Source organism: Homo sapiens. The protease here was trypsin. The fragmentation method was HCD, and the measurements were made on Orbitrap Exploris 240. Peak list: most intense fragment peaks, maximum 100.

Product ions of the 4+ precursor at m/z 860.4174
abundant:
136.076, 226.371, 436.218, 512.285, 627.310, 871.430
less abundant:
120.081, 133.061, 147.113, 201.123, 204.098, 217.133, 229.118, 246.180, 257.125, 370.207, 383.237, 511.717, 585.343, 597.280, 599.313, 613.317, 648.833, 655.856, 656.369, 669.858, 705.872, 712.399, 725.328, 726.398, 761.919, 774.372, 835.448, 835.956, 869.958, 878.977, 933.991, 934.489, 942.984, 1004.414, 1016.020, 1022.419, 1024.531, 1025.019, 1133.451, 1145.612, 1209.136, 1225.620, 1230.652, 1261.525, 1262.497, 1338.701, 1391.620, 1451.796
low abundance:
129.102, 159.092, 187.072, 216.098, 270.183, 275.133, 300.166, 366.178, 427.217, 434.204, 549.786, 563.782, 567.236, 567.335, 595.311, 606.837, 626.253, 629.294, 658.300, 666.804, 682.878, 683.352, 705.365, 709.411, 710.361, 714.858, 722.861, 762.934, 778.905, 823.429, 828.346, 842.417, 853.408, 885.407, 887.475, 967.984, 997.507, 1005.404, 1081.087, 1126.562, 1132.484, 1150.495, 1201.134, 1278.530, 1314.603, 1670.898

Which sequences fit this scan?
DLGEEHFKGLVLIAFSQYLQQC(+47.98)PFDEHVK, very likely

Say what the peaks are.
120.081: imm(F) | 129.102: y1-18 | 136.076: imm(Y) | 147.113: y1 | 187.072: int(GE) | 201.123: a2 | 216.098: int(SQ) | 229.118: b2 | 246.180: y2 | 257.125: int(QQ) | 270.183: int(GLV) | 366.178: int(EHV) | 370.207: int(LQQ) | 383.237: y3 | 427.217: y7-18^2 | 434.204: int(AFSQ) | 436.218: y7^2 | 511.717: y8^2 | 512.285: y4 | 563.782: b10^2 | 567.236: y9-17^2 | 613.317: b11^2 | 626.253: int(PFDEH) | 627.310: y5 | 669.858: b12^2 | 683.352: b18^3 | 725.328: int(PFDEHV) | 726.398: b13^2 | 761.919: b14^2 | 774.372: y6 | 828.346: b7 | 835.448: b15^2 | 835.956: b15^2 13C | 853.408: y7-18 | 869.958: b16-18^2 | 871.430: y7 | 878.977: b16^2 | 885.407: y14^2 | 933.991: b17-18^2 | 934.489: b17-17^2 | 942.984: b17^2 | 1004.414: y8-18 | 1005.404: y8-17 | 1016.020: b18-17^2 | 1022.419: y8 | 1024.531: b18^2 | 1081.087: b19^2 | 1126.562: b10 | 1132.484: y9-18 | 1133.451: y9-17 | 1150.495: y9 | 1209.136: b21^2 | 1225.620: b11 | 1261.525: y10-17 | 1278.530: y10 | 1338.701: b12 | 1391.620: y11 | 1451.796: b13

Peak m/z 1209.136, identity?
The m/z 1209.136 peak is b21^2, meaning the first 21 residues (DLGEEHFKGLVLIAFSQYLQQ), charge 2+.